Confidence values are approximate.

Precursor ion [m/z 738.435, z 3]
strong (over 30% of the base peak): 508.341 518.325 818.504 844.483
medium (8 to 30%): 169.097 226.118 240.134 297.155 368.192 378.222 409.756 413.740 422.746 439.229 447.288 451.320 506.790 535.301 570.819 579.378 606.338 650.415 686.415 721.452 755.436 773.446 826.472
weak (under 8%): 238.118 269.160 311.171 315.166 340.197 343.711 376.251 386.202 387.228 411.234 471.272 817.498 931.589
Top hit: [+304.2071]-AAAPASAPAGAAALPAAAGK[+304.2071]
Match probability: 99%
Could also be: none
Chemical formula: C86[13C]14H167N23[15N]4O28
Theoretical neutral mass: 2212.2825 Da
Backbone bonds with an ion: 13 of 19
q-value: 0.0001
Protein match: Dihydrolipoyllysine-residue succinyltransferase component of 2-oxoglutarate dehydrogenase complex (sucB, Q6MJP1)
Protein positions: 97-116
Protein's organism: Bdellovibrio bacteriovorus
Measured neutral mass: 2212.283 Da
Order not shown by the fragments: P4-A5, P8-A13
Fragment annotation:
169.10  internal-AP
226.12  internal-PAG
240.13  internal-AAP
297.16  internal-APAG
311.17  internal-AAPA
368.19  internal-PAGAA
376.25  b1
409.76  y6++
439.23  internal-PAGAAA
447.29  b2
451.32  y1
508.34  y2
518.33  b3
579.38  y3
650.42  y4
686.42  b5
721.45  y5
755.44  b6-H2O
773.45  b6
818.50  y6
826.47  b7-H2O
844.48  b7
931.59  y7

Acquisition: In terms of species, the sample is from Bdellovibrio bacteriovorus HD100. Experimental condition: strain: HD100 and K-12 MG1655; material: cell pellet; genotype: wild type; medium: Ca/HEPES buffer. Protein digestion was performed with trypsin. MS used: Orbitrap Fusion Lumos.